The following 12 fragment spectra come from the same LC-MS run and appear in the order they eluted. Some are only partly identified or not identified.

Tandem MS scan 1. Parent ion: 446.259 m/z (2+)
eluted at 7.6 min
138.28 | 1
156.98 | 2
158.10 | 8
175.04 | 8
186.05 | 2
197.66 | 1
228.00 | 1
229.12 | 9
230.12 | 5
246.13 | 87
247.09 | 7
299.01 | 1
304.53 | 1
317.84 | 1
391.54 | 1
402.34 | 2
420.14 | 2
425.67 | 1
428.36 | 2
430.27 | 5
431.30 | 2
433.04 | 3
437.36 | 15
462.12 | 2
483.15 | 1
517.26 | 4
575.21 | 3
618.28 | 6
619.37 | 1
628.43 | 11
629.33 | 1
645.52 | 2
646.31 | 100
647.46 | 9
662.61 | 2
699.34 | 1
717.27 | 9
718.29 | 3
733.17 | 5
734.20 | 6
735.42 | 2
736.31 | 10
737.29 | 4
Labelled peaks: none made
Top candidate: no confident match
Measured neutral mass: 890.503 Da

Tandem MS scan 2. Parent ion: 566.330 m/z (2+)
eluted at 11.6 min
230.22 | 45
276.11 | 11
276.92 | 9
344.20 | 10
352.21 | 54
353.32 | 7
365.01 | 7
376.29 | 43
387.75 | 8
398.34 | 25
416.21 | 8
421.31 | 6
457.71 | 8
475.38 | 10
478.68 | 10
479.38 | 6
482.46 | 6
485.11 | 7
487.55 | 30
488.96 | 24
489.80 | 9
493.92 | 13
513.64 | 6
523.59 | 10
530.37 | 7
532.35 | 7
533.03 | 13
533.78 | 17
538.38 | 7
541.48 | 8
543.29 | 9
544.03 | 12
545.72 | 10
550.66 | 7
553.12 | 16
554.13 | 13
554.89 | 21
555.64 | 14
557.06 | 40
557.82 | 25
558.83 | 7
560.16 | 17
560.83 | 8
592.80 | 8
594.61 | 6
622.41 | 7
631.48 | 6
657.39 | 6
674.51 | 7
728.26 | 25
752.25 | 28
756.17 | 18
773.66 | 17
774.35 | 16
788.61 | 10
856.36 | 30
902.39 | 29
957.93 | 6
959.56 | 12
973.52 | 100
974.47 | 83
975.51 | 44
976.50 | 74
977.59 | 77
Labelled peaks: none made
Top candidate: no reliable match
Measured neutral mass: 1130.645 Da

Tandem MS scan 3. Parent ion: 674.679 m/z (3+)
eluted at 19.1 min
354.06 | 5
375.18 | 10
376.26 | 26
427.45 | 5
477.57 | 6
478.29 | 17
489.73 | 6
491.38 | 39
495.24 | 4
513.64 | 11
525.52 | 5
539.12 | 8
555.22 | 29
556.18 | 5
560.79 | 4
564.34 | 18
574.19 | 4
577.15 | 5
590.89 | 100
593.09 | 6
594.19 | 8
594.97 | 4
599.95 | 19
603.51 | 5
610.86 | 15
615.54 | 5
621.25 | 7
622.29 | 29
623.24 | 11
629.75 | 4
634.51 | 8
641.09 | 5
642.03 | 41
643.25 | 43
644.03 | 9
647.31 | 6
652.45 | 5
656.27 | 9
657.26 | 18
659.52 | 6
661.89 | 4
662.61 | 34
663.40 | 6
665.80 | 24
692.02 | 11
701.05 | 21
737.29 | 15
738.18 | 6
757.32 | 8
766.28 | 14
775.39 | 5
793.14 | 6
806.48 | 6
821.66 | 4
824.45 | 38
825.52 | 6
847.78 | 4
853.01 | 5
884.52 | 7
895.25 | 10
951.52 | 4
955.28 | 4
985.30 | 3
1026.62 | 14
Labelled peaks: 376.26: y1, 478.29: b8^2, 491.38: y2, 513.64: b9^2, 555.22: b10-H2O^2, 564.34: b10^2, 590.89: b11-H2O^2, 599.95: b11^2, 622.29: y3, 623.24: y3 M+1, 634.51: b12-H2O^2, 643.25: b12^2, 692.02: b13-H2O^2, 701.05: b13^2, 737.29: y4, 738.18: y4 M+1, 757.32: b14-H2O^2, 766.28: b14^2, 806.48: y5-H2O, 824.45: y5, 825.52: y5 M+1, 884.52: b7, 895.25: y6, 1026.62: b9
Top candidate: (+229.16)-PQSSPSAAATASDMDK(+229.16)
ID confidence: 0.99
Mods: a TMT 6/10/11-plex tag on the N-terminus and a TMT 6/10/11-plex tag on K16; Elemental formula: C78[13C]8H142N20[15N]2O31S; Measured neutral mass: 2021.015 Da

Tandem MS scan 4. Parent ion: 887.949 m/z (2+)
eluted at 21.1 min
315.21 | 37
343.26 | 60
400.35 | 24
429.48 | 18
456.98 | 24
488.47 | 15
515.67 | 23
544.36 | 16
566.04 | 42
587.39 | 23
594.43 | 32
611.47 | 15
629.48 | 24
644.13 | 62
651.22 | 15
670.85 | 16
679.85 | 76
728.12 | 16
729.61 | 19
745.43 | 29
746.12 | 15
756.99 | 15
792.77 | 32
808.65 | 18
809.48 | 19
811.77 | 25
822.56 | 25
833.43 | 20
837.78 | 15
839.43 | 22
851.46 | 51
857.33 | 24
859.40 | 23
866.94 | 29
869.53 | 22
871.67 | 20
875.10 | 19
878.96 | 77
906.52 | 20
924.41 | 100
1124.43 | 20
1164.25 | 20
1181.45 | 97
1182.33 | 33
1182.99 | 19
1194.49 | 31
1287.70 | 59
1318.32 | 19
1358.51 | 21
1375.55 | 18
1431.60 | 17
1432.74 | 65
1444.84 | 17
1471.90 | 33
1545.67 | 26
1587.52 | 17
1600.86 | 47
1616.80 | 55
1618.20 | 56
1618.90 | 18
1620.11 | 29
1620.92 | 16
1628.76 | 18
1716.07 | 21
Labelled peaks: none made
Top candidate: unknown
Measured neutral mass: 1773.883 Da

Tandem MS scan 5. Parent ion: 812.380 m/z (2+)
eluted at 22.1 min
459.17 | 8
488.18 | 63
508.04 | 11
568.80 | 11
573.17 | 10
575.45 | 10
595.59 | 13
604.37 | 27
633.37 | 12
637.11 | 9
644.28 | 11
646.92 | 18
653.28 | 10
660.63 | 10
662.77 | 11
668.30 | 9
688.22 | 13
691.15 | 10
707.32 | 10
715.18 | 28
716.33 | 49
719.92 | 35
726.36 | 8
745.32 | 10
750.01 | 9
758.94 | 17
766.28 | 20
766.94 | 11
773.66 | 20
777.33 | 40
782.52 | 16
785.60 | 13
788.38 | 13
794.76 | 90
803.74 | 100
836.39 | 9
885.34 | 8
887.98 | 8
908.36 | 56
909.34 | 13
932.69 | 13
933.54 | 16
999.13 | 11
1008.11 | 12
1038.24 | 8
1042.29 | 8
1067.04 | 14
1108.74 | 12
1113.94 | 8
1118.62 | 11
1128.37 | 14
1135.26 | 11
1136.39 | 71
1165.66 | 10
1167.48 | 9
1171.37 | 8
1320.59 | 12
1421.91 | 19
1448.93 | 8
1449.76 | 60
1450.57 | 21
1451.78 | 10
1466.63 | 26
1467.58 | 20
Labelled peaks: none made
Top candidate: no peptide assigned
Measured neutral mass: 1622.745 Da

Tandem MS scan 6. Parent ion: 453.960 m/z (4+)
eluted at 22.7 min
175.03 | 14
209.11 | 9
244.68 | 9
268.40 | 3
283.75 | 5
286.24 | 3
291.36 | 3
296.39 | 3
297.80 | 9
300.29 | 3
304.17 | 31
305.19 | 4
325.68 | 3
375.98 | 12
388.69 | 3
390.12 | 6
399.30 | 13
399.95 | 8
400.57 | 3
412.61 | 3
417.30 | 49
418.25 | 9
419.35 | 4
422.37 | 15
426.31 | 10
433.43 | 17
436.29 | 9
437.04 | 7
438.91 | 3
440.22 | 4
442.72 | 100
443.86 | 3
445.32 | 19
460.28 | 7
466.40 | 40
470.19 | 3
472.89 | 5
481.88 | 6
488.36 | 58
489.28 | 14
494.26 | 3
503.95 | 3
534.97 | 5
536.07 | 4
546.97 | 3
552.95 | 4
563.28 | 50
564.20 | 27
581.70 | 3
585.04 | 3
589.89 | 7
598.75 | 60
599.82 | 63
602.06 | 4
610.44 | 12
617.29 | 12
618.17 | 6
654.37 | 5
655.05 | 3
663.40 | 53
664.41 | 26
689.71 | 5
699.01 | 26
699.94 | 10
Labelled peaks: none made
Top candidate: unknown
Measured neutral mass: 1811.811 Da

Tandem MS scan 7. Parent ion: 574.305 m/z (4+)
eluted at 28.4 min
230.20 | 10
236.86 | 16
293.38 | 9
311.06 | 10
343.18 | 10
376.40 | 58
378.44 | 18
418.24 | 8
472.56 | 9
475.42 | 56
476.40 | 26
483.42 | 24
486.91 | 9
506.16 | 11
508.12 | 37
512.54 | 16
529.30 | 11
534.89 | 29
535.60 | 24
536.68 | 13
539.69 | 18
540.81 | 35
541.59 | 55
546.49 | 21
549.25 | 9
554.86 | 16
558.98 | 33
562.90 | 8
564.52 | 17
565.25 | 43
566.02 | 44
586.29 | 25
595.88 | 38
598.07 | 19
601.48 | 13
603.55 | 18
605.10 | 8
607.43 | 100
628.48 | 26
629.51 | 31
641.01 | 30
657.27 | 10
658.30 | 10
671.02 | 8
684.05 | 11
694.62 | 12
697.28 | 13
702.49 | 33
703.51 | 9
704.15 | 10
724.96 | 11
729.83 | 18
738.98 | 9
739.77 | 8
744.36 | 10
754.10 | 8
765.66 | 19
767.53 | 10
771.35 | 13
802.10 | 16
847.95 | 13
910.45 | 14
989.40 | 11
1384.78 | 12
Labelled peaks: none made
Top candidate: not identified
Measured neutral mass: 2293.191 Da

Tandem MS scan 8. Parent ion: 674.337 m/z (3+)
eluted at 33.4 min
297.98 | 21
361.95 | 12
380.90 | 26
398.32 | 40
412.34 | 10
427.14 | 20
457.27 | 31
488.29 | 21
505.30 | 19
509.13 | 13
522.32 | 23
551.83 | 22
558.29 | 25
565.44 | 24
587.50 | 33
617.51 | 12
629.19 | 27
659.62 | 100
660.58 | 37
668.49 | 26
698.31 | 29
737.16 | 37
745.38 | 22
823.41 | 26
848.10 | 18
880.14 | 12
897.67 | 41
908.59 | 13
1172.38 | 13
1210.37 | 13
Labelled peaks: none made
Top candidate: unassigned
Measured neutral mass: 2019.989 Da

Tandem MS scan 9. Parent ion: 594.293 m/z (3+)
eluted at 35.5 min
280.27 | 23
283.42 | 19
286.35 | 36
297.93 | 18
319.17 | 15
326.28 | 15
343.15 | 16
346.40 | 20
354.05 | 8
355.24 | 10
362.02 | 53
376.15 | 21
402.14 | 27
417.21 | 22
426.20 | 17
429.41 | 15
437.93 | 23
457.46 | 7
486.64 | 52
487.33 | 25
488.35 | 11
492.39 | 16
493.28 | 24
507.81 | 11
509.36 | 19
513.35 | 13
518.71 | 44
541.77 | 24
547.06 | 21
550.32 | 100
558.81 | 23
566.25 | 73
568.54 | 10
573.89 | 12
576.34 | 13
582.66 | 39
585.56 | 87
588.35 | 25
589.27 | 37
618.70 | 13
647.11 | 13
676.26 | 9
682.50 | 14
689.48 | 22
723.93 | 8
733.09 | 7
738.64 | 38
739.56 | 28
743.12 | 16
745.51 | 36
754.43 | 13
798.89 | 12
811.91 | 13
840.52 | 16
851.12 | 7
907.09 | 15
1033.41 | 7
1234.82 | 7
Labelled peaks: none made
Top candidate: none found
Measured neutral mass: 1779.857 Da

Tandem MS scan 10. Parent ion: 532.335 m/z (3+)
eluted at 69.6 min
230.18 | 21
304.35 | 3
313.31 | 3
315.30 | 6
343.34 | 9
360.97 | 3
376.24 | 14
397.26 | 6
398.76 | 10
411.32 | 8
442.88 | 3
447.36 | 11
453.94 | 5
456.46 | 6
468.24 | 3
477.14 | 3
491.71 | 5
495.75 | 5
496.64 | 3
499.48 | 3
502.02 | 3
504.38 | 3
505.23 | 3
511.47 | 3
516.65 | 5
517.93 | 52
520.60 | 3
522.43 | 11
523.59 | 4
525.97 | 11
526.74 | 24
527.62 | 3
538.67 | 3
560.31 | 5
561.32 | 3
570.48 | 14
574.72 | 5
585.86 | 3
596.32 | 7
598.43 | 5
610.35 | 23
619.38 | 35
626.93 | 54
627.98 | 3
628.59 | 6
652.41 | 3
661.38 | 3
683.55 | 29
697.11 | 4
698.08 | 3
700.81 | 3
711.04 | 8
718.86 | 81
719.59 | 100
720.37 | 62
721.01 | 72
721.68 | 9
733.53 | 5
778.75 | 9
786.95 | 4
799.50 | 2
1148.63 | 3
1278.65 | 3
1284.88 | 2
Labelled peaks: none made
Top candidate: no reliable match
Measured neutral mass: 1593.983 Da

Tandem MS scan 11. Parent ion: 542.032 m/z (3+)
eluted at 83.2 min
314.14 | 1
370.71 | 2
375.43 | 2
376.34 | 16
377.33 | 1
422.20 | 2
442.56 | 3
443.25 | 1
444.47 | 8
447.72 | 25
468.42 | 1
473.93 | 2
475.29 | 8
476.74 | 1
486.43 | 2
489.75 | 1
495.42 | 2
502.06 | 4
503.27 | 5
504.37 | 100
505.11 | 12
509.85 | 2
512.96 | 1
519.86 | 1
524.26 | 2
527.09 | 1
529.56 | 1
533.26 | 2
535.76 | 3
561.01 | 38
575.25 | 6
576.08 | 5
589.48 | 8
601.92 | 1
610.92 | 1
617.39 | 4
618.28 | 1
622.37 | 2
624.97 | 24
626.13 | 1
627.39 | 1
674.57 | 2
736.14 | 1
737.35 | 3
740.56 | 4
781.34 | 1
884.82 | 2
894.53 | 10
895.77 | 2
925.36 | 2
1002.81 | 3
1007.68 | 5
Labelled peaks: none made
Top candidate: no confident match
Measured neutral mass: 1623.074 Da

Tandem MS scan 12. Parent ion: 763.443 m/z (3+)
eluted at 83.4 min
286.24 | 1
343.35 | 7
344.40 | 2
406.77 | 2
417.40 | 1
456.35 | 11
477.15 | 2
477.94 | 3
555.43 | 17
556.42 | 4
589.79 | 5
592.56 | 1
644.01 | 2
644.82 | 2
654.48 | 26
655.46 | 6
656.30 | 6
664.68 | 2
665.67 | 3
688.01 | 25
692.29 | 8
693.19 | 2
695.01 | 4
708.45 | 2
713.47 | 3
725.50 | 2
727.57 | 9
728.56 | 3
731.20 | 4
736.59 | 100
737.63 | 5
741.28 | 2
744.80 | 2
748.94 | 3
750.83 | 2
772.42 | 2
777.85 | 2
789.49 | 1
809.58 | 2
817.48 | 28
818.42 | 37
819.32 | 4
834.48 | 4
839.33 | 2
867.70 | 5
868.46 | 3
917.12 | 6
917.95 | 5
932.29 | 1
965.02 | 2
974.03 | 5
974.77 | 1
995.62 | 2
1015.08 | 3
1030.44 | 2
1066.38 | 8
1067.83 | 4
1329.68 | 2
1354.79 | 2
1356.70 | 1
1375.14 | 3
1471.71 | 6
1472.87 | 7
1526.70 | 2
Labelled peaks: none made
Top candidate: unidentified
Measured neutral mass: 2287.307 Da

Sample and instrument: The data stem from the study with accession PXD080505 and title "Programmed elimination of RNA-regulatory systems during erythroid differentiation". The study's record names Homo sapiens and Mus musculus. Sample conditions: material: sorted blood reticulocytes; method: TMT multiplexed, SPS-MS3 with FAIMS; fraction: BPRP fraction 09. The digestion used trypsin. Acquired with CID fragmentation. MS2 resolution: low (0.5 m/z tolerance).